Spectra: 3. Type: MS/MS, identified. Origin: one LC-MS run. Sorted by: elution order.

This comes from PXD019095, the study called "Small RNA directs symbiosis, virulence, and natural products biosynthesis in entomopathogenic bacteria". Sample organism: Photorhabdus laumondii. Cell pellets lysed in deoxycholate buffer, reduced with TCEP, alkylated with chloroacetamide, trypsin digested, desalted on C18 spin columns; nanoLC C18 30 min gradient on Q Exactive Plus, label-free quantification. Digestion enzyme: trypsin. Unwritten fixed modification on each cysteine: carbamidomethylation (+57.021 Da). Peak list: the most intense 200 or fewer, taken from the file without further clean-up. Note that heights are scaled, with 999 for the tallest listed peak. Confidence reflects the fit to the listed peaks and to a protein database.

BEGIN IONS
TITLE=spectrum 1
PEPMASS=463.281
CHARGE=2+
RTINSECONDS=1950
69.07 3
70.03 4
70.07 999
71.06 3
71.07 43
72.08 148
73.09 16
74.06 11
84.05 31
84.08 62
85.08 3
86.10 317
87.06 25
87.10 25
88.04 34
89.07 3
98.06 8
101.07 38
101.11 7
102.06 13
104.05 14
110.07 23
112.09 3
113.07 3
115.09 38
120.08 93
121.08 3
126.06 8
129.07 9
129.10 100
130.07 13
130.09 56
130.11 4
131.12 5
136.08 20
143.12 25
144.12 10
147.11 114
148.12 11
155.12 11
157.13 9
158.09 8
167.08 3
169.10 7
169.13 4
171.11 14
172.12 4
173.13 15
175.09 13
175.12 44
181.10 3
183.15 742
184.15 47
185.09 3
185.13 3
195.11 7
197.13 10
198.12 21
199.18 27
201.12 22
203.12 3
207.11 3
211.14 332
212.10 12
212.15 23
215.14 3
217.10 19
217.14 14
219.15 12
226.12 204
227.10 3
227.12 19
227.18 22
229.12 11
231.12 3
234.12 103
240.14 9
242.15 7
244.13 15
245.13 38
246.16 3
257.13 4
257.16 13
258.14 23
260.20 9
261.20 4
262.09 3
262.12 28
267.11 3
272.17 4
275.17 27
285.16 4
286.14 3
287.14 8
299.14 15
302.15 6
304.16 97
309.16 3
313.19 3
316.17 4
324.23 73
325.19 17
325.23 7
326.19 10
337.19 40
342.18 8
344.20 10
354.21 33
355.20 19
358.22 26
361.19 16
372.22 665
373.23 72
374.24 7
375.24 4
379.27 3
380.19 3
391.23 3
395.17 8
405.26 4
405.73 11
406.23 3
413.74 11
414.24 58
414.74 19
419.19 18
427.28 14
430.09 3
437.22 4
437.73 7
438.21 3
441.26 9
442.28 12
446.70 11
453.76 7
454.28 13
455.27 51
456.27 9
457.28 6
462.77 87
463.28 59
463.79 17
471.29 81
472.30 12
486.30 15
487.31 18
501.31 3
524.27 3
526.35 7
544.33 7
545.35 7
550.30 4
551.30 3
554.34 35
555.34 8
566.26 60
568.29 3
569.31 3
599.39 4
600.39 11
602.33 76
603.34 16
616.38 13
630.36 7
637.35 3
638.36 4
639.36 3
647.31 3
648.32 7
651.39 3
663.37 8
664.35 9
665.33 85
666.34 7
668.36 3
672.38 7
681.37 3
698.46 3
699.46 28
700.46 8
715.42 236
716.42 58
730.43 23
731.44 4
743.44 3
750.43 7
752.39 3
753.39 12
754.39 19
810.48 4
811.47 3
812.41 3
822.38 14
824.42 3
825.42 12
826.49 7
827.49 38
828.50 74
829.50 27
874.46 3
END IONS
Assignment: PIIMVPQK, firm, 99%
Matched intensity: 75%
Annotated peaks:
m/z 147.11: y1
m/z 275.17: y2
m/z 372.22: y3
m/z 471.29: y4
m/z 602.33: y5
m/z 715.42: y6
m/z 358.22: y6^2+
m/z 828.50: y7
m/z 211.14: b2
m/z 324.23: b3
m/z 455.27: b4
m/z 554.34: b5
m/z 651.39: b6
m/z 129.10: y1-H2O
m/z 130.09: y1-NH3
m/z 257.16: y2-H2O
m/z 258.14: y2-NH3
m/z 354.21: y3-H2O
m/z 355.20: y3-NH3
m/z 183.15: a2
m/z 427.28: a4
m/z 526.35: a5
m/z 454.28: precursor-H2O^2+
m/z 463.28: precursor^2+
m/z 169.13: internal VP-CO
m/z 197.13: internal VP
m/z 198.12: internal PQ-CO
m/z 199.18: internal II-CO
m/z 203.12: internal MV-CO
m/z 217.14: internal IM-CO
m/z 226.12: internal PQ
m/z 227.18: internal II
m/z 231.12: internal MV
m/z 245.13: internal IM
m/z 325.19: internal VPQ
m/z 344.20: internal IMV
m/z 441.26: internal IMVP
m/z 457.28: internal IIMV
m/z 70.07: immonium P
m/z 72.08: immonium V
m/z 84.05: immonium Q-NH3
m/z 84.08: immonium K-NH3
m/z 86.10: immonium L/I
m/z 101.07: immonium Q
m/z 101.11: immonium K
m/z 104.05: immonium M
m/z 71.07: immonium P M+1
m/z 73.09: immonium V M+1
m/z 85.08: immonium K-NH3 M+1
m/z 87.10: immonium L/I M+1
m/z 130.11: y1-H2O M+1
m/z 148.12: y1 M+1
m/z 184.15: a2 M+1
m/z 212.15: b2 M+1
m/z 227.12: internal PQ M+1
m/z 325.23: b3 M+1
m/z 373.23: y3 M+1
m/z 456.27: b4 M+1
m/z 463.79: precursor^2+ M+1
m/z 472.30: y4 M+1
m/z 555.34: b5 M+1
m/z 603.34: y5 M+1
m/z 716.42: y6 M+1
m/z 829.50: y7 M+1

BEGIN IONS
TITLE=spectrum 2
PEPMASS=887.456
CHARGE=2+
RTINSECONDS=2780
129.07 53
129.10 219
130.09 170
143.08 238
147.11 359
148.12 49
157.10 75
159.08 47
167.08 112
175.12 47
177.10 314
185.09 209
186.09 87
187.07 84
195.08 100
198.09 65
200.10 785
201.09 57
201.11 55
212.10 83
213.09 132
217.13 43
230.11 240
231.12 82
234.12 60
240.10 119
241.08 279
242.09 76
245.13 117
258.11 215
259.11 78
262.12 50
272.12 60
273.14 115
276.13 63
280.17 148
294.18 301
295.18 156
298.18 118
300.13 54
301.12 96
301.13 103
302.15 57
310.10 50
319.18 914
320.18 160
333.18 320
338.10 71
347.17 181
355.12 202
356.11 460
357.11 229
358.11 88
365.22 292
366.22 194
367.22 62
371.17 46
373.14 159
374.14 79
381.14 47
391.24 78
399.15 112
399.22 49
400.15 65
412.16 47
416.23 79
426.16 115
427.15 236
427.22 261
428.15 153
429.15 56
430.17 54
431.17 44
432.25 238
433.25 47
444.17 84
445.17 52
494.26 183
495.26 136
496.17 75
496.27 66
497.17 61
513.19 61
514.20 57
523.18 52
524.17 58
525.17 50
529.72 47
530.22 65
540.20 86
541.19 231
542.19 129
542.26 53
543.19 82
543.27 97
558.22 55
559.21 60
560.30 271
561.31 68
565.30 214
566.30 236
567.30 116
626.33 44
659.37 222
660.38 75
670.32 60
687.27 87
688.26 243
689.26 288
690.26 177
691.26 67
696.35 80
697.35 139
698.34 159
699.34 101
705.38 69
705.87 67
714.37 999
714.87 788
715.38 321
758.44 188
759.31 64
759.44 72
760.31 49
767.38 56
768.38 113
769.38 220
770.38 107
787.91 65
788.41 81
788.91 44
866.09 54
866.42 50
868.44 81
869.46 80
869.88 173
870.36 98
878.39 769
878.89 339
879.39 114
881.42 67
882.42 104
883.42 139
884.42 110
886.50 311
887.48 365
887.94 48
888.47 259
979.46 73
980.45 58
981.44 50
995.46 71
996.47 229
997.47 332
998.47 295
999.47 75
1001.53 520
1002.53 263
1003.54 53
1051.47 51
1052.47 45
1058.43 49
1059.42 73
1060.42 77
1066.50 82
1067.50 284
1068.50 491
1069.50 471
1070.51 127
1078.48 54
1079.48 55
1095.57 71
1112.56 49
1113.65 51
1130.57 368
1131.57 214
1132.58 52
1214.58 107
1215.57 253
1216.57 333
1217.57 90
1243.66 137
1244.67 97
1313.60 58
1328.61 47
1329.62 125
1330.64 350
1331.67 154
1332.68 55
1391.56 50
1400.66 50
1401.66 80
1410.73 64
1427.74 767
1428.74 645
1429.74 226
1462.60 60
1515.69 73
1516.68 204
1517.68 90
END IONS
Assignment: AAGFPSLEN[Deamidated]QVVQVGEK, good, 85%; alternatively AAGFPSLENQ[Deamidated]VVQVGEK, speculative, 10%
Same sequence; the site is what is uncertain.
Matched intensity: 37%
Annotated peaks for the first candidate:
m/z 147.11: y1
m/z 333.18: y3
m/z 432.25: y4
m/z 560.30: y5
m/z 659.37: y6
m/z 758.44: y7
m/z 1001.53: y9
m/z 1130.57: y10
m/z 1243.66: y11
m/z 1427.74: y13
m/z 714.37: y13^2+
m/z 787.91: y14^2+
m/z 143.08: b2
m/z 200.10: b3
m/z 347.17: b4
m/z 129.10: y1-H2O
m/z 130.09: y1-NH3
m/z 543.27: y5-NH3
m/z 1112.56: y10-H2O
m/z 626.33: b7-H2O
m/z 319.18: a4
m/z 276.13: internal AGF
m/z 280.17: internal PSL-H2O
m/z 298.18: internal PSL
m/z 302.15: internal GFP
m/z 355.12: internal EN[Deamidated]Q-H2O
m/z 373.14: internal EN[Deamidated]Q
m/z 427.22: internal PSLE
m/z 148.12: y1 M+1
m/z 201.11: b3 M+1
m/z 320.18: a4 M+1
m/z 374.14: internal EN[Deamidated]Q M+1
m/z 433.25: y4 M+1
m/z 561.31: y5 M+1
m/z 660.38: y6 M+1
m/z 714.87: y13^2+ M+1
m/z 715.38: y13^2+ M+2
m/z 759.44: y7 M+1
m/z 788.41: y14^2+ M+1
m/z 788.91: y14^2+ M+2
m/z 1002.53: y9 M+1
m/z 1003.54: y9 M+2
m/z 1131.57: y10 M+1
m/z 1132.58: y10 M+2
m/z 1244.67: y11 M+1
m/z 1428.74: y13 M+1
m/z 1429.74: y13 M+2

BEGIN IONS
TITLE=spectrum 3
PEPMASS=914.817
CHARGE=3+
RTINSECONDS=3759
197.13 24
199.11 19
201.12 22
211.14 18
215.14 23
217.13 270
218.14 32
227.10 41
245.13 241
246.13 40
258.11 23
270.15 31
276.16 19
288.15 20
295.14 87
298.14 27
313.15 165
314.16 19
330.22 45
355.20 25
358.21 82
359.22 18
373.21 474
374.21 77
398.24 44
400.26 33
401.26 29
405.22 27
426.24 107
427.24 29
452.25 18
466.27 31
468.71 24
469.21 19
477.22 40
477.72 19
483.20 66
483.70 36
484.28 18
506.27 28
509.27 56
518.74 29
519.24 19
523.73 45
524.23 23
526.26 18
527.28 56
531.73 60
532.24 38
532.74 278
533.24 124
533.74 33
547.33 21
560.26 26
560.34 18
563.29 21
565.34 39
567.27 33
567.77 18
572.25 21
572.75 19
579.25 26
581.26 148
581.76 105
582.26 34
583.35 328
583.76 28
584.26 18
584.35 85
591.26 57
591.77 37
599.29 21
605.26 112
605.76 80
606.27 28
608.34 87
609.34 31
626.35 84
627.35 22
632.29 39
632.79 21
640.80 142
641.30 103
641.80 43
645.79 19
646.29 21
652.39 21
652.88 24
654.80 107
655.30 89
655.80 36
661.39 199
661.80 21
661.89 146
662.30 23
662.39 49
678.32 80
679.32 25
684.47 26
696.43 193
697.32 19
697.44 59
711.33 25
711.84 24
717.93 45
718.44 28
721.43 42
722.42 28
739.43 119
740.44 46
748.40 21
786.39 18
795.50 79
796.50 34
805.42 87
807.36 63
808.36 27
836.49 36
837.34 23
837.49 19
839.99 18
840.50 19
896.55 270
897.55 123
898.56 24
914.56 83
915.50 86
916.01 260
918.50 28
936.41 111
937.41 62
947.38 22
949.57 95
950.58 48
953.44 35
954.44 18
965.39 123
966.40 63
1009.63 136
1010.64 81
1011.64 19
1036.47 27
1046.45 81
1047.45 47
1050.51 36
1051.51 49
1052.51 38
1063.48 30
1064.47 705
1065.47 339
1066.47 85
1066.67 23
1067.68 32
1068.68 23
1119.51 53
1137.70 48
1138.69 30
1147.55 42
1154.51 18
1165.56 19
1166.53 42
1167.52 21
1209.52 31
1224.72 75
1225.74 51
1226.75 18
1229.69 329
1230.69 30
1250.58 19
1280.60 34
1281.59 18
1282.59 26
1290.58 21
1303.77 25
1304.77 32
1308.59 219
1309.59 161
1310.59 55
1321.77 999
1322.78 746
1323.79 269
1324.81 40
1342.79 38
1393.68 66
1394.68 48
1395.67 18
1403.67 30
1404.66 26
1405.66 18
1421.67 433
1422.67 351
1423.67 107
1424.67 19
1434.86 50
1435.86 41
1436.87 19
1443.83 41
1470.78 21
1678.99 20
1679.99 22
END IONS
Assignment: VPAHTGN[Deamidated]EEQPFIPSQITVLPIPEK, firm, 98%
Matched intensity: 74%
Annotated peaks:
m/z 276.16: y2
m/z 373.21: y3
m/z 583.35: y5
m/z 696.43: y6
m/z 795.50: y7
m/z 896.55: y8
m/z 1009.63: y9
m/z 1137.70: y10
m/z 1224.72: y11
m/z 1321.77: y12
m/z 661.39: y12^2+
m/z 1434.86: y13
m/z 717.93: y13^2+
m/z 1678.99: y15
m/z 839.99: y15^2+
m/z 197.13: b2
m/z 405.22: b4
m/z 506.27: b5
m/z 563.29: b6
m/z 678.32: b7
m/z 807.36: b8
m/z 936.41: b9
m/z 468.71: b9^2+
m/z 1064.47: b10
m/z 532.74: b10^2+
m/z 581.26: b11^2+
m/z 1308.59: b12
m/z 654.80: b12^2+
m/z 1421.67: b13
m/z 711.33: b13^2+
m/z 355.20: y3-H2O
m/z 565.34: y5-H2O
m/z 560.34: y10-H2O^2+
m/z 1303.77: y12-H2O
m/z 652.39: y12-H2O^2+
m/z 652.88: y12-NH3^2+
m/z 1046.45: b10-H2O
m/z 523.73: b10-H2O^2+
m/z 572.25: b11-H2O^2+
m/z 1290.58: b12-H2O
m/z 645.79: b12-H2O^2+
m/z 646.29: b12-NH3^2+
m/z 1403.67: b13-H2O
m/z 1404.66: b13-NH3
m/z 1036.47: a10
m/z 1280.60: a12
m/z 1393.68: a13
m/z 199.11: internal PE-CO
m/z 201.12: internal TV
m/z 211.14: internal IP
m/z 215.14: internal IT
m/z 217.13: internal PF-CO
m/z 227.10: internal PE
m/z 245.13: internal PF
m/z 258.11: internal EQ
m/z 295.14: internal PSQ-H2O
m/z 313.15: internal PSQ
m/z 358.21: internal PFI
m/z 426.24: internal IPSQ
m/z 527.28: internal PSQIT
m/z 579.25: internal PAHTGN[Deamidated]
m/z 626.35: internal PSQITV
m/z 218.14: internal PF-CO M+1
m/z 246.13: internal PF M+1
m/z 314.16: internal PSQ M+1
m/z 359.22: internal PFI M+1
m/z 374.21: y3 M+1
m/z 427.24: internal IPSQ M+1
m/z 469.21: b9^2+ M+1
m/z 524.23: b10-H2O^2+ M+1
m/z 533.24: b10^2+ M+1
m/z 533.74: b10^2+ M+2
m/z 572.75: b11-H2O^2+ M+1
m/z 581.76: b11^2+ M+1
m/z 582.26: b11^2+ M+2
m/z 584.35: y5 M+1
m/z 627.35: internal PSQITV M+1
m/z 655.30: b12^2+ M+1
m/z 655.80: b12^2+ M+2
m/z 661.89: y12^2+ M+1
m/z 662.39: y12^2+ M+2
m/z 679.32: b7 M+1
m/z 697.44: y6 M+1
m/z 711.84: b13^2+ M+1
m/z 718.44: y13^2+ M+1
m/z 796.50: y7 M+1
m/z 808.36: b8 M+1
m/z 840.50: y15^2+ M+1
m/z 897.55: y8 M+1
m/z 898.56: y8 M+2
m/z 937.41: b9 M+1
m/z 1010.64: y9 M+1
m/z 1011.64: y9 M+2
m/z 1047.45: b10-H2O M+1
m/z 1065.47: b10 M+1
m/z 1066.47: b10 M+2
m/z 1138.69: y10 M+1
m/z 1225.74: y11 M+1
m/z 1226.75: y11 M+2
m/z 1281.59: a12 M+1
m/z 1282.59: a12 M+2
m/z 1304.77: y12-H2O M+1
m/z 1309.59: b12 M+1
m/z 1310.59: b12 M+2
m/z 1322.78: y12 M+1
m/z 1323.79: y12 M+2
m/z 1324.81: y12 M+3
m/z 1394.68: a13 M+1
m/z 1395.67: a13 M+2
m/z 1405.66: b13-NH3 M+1
m/z 1422.67: b13 M+1
m/z 1423.67: b13 M+2
m/z 1424.67: b13 M+3
m/z 1435.86: y13 M+1
m/z 1436.87: y13 M+2
m/z 1679.99: y15 M+1